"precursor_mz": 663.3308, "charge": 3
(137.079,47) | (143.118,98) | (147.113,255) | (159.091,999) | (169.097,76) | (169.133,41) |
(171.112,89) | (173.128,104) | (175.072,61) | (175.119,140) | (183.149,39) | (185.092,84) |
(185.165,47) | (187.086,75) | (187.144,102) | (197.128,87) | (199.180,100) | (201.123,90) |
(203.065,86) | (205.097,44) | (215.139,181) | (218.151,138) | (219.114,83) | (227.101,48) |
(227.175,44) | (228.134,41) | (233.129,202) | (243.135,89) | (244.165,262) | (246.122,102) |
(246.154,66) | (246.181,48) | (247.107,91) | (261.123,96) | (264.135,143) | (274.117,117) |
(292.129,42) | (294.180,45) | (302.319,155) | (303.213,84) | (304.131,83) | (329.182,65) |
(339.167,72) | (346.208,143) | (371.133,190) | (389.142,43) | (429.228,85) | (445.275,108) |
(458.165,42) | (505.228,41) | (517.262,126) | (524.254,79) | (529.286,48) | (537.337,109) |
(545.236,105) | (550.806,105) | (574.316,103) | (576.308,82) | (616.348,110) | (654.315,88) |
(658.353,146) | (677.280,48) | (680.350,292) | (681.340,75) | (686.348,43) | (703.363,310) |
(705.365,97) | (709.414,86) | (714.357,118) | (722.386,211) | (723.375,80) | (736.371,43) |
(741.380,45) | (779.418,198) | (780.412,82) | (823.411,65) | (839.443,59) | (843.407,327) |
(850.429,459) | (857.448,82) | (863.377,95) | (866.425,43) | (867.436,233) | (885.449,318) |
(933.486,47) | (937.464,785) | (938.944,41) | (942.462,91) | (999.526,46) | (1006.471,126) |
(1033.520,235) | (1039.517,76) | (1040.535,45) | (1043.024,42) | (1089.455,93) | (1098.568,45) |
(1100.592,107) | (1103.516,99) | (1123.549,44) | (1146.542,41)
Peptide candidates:
1) EILHTQYPYYGVMM[+15.9949]VK - possible, 50%
2) EILHTQYPYYGVM[+15.9949]MVK - possible, 40%
Matched peaks (first sequence):
147.113 y1
215.139 a2
243.135 b2
246.181 y2
524.254 y4
576.308 b5-H2O
616.348 y6-CH4SO
680.350 y6
705.365 b6-NH3
722.386 b6
843.407 y7
857.448 a7
863.377 b14-NH3²⁺
867.436 b7-H2O
885.449 b7
1006.471 y8
1103.516 y9

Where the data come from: Protease for the digest: trypsin.